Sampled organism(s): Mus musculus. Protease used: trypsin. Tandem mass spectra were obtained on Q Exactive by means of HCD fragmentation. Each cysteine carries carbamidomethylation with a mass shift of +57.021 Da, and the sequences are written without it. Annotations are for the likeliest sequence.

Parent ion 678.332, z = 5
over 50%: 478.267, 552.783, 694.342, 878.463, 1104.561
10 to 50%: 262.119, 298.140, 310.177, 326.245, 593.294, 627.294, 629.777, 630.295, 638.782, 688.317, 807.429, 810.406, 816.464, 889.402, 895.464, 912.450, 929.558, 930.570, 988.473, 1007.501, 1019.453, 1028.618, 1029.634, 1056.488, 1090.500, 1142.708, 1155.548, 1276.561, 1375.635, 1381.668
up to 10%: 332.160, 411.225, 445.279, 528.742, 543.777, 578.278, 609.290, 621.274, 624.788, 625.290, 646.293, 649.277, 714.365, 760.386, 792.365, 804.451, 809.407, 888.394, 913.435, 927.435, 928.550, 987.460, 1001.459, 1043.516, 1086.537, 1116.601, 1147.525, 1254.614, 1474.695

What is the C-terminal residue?
K = lysine.

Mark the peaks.
mz,ion
262.12,int FN
298.14,int PEA
310.18,y2+
332.16,int PAY
411.23,int PEAL
478.27,y4+
543.78,y10-H2O++
552.78,y10++
593.29,y5+
621.27,a6+
629.78,b13-H2O++
638.78,b13++
649.28,b6+
688.32,b14++
694.34,y6+
807.43,y7+
878.46,y8+
1001.46,b10-H2O+
1007.50,y9+
1019.45,b10+
1086.54,y10-H2O+
1090.50,b11+
1104.56,y10+
1147.53,b12+
1276.56,b13+
1375.64,b14+
1381.67,y13+
1474.70,b15+

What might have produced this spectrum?
GYSFGHPSSVAGEVVFNTGLGGYPEALTDPAYK 99%

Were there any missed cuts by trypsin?
None.

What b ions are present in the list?
b6, b10, b11, b12, b13, b14 and b15.

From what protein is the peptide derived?
Carbamoyl-phosphate synthase [ammonia], mitochondrial (Cps1, Q8C196), residues 58 to 90.